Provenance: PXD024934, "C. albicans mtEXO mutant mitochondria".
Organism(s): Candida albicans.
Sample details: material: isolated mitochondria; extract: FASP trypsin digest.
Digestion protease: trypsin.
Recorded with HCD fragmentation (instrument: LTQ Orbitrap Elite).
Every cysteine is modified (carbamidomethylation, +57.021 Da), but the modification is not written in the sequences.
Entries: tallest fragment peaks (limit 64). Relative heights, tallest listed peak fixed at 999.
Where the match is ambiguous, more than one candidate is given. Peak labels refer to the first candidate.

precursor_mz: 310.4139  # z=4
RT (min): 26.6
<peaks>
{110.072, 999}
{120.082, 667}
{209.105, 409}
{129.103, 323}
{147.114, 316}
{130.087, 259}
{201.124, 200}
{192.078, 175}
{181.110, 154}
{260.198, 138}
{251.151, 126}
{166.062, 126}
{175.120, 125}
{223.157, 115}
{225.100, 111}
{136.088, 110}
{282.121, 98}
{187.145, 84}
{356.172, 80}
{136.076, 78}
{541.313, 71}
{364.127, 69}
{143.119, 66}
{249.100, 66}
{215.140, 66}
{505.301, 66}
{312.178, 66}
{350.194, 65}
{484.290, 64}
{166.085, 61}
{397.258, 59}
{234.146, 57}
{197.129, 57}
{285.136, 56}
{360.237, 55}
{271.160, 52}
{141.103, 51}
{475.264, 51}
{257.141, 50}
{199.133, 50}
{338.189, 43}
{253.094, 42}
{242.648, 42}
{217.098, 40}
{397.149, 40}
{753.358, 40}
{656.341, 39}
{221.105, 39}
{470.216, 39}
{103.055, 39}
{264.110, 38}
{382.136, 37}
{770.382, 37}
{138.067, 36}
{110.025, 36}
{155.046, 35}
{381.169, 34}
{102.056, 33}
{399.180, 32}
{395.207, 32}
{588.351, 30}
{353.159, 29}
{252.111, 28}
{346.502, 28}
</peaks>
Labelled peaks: 147.114 -> y1 +K | 260.198 -> y2 +I | 397.258 -> y3 +H | 199.133 -> y3²⁺ | 484.290 -> y4 +S | 242.648 -> y4²⁺ | 541.313 -> y5 +G | 271.160 -> y5²⁺ | 181.110 -> y5³⁺ | 656.341 -> y6 +D | 770.382 -> y7 +N | 129.103 -> y1-H2O | 130.087 -> y1-NH3 | 753.358 -> y7-NH3 | 209.105 -> AH internal | 223.157 -> HI-CO internal | 225.100 -> SH internal | 251.151 -> HI internal | 257.141 -> HF-CO internal | 264.110 -> GSH-H2O internal | 282.121 -> GSH internal | 285.136 -> HF internal | 356.172 -> AHF internal | 395.207 -> GSHI internal | 397.149 -> DGSH internal | 399.180 -> HFN internal | 470.216 -> AHFN internal | 110.072 -> imm. H | 120.082 -> imm. F
Proposed sequence: IAHFNDGSHIK - secure
Modifications: none
Molecular formula: C55H83N17O16
Backbone bonds with an ion: 7 of 10
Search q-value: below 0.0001
Taxon: Candida albicans